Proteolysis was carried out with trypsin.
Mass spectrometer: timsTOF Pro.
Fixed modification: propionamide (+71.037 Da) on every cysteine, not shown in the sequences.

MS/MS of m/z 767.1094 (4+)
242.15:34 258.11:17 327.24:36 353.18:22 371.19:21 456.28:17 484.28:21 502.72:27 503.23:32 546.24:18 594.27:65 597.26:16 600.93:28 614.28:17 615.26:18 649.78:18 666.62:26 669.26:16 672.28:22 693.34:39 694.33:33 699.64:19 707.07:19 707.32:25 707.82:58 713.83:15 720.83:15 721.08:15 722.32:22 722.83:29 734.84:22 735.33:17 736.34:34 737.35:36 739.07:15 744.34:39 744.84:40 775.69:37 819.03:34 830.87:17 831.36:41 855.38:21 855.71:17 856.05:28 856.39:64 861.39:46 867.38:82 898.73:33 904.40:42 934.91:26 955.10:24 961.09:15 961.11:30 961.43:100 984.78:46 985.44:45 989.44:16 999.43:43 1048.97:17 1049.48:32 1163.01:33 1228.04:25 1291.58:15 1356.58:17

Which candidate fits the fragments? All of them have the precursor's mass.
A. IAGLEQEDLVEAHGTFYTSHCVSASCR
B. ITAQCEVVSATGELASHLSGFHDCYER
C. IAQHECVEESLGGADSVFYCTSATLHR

Candidate A, IAGLEQEDLVEAHGTFYTSHCVSASCR. b and y ions matched: 21 for A, 1 for B and 2 for C.

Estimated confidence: confident, 99%
Annotated peaks:
- 242.15: b3
- 353.18: int. LEQ-H2O
- 371.19: int. LEQ
- 456.28: a5
- 484.28: b5
- 502.72: y8++
- 503.23: y8++ iso1
- 546.24: y9++
- 594.27: y5
- 666.62: y17+++
- 693.34: y6
- 699.64: y18+++
- 721.08: y25++++
- 737.35: y19+++
- 775.69: y20+++
- 830.87: y14++
- 861.39: y22+++
- 867.38: y7
- 904.40: y23+++
- 934.91: y16++
- 961.09: y25+++
- 984.78: y26+++
- 999.43: y17++
- 1048.97: y18++
- 1049.48: y18++ iso1
- 1163.01: y20++
- 1228.04: b22-NH3++
- 1291.58: y22++